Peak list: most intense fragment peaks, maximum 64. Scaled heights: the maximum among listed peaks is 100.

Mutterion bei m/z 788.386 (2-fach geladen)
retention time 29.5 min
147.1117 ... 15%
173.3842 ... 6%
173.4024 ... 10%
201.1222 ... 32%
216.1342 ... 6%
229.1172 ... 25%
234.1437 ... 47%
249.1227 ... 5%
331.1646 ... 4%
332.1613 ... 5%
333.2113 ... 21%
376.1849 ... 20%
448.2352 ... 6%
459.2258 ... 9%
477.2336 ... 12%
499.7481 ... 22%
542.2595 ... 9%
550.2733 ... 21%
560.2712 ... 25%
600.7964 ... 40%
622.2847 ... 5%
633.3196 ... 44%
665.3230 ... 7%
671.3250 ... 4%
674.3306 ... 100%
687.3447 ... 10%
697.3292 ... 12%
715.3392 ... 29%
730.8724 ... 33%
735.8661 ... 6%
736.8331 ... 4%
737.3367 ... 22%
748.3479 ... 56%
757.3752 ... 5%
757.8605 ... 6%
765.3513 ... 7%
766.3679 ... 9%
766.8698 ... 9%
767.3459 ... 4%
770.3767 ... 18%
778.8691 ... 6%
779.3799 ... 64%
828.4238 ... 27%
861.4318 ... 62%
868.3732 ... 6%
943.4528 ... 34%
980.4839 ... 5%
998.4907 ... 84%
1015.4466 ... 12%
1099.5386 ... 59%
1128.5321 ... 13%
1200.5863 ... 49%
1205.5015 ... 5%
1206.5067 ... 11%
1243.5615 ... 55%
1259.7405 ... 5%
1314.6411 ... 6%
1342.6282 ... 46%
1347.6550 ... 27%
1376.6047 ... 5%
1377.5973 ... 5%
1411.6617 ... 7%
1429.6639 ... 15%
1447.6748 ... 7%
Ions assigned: 147.1117: y1; 201.1222: a2; 216.1342: y2-18; 229.1172: b2; 234.1437: y2; 249.1227: int. FT; 333.2113: y3; 376.1849: b3; 448.2352: y4; 459.2258: b4-18; 477.2336: b4; 499.7481: y9^2; 550.2733: y10^2; 560.2712: b5-18; 600.7964: y11^2; 622.2847: b11^2; 633.3196: y6; 665.3230: y12-18^2; 674.3306: y12^2; 687.3447: a6; 697.3292: b6-18; 715.3392: b6; 730.8724: y13^2; 748.3479: y7; 779.3799: p-18^2; 828.4238: b7; 861.4318: y8; 943.4528: b8; 980.4839: y9-18; 998.4907: y9; 1099.5386: y10; 1128.5321: b10; 1200.5863: y11; 1243.5615: b11; 1314.6411: a12; 1342.6282: b12; 1347.6550: y12; 1429.6639: b13
Call: DIFTTHLDGQDVSK
Confidence: 99%
Chemical formula: C68H106N18O25
Calculated mass: 1574.7577 Da
Share of listed intensity explained: 86%
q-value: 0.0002
Source protein: Uncharacterized protein (FEAC_28590, A0A0D8FT40)
Organism: Ferrimicrobium acidiphilum
Neutral mass: 1574.757 Da
Residues the ladder does not order: G9-Q10

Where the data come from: This one is from Ferrimicrobium acidiphilum DSM 19497. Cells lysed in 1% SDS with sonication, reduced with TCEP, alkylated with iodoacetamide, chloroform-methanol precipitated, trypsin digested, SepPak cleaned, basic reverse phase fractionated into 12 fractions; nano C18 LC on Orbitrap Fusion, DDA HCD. Experimental condition: run type: fraction series; strain: DSM 19497; material: cells; fraction: basic reverse phase fraction 07. Protease used: trypsin. Instrument: Orbitrap Fusion (fragmentation by HCD).